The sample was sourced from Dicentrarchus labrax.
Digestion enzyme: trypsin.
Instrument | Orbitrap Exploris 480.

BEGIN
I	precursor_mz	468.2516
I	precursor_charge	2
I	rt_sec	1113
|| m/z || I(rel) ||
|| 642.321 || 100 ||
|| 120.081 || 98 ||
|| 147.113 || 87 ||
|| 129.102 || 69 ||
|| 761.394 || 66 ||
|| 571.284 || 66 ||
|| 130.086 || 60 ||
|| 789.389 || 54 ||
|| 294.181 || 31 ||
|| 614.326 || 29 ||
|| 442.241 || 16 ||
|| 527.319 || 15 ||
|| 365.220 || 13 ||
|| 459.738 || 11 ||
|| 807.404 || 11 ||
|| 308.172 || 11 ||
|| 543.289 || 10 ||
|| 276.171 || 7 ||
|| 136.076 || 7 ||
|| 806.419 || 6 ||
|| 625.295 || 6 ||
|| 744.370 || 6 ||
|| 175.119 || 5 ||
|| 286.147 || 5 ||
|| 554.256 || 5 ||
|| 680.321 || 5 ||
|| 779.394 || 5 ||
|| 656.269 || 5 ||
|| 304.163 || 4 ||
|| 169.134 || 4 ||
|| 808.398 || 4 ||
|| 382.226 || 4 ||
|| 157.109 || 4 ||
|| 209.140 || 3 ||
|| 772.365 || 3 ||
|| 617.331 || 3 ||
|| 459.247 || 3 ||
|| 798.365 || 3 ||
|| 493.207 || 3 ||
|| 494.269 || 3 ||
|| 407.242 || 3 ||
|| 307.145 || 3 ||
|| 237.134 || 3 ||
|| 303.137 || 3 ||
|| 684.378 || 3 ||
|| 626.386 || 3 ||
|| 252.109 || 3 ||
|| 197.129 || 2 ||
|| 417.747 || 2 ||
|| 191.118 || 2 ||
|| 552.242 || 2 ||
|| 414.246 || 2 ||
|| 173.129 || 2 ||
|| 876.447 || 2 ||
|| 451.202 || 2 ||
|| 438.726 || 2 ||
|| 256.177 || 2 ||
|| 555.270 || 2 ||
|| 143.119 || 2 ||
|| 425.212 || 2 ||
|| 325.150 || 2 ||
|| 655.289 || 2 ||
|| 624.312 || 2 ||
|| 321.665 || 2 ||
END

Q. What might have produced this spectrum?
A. RVGEEAFK (99%)

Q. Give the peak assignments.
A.
147.113	y1
294.181	y2
365.220	y3
680.321	y6
779.394	y7
256.177	b2
442.241	b4
571.284	b5
286.147	b5^2
642.321	b6
321.665	b6^2
789.389	b7
129.102	y1-18
130.086	y1-17
276.171	y2-18
425.212	b4-17
554.256	b5-17
624.312	b6-18
625.295	b6-17
772.365	b7-17
414.246	a4
543.289	a5
614.326	a6
761.394	a7
459.247	parent-18^2
459.738	parent-17^2
120.081	imm. F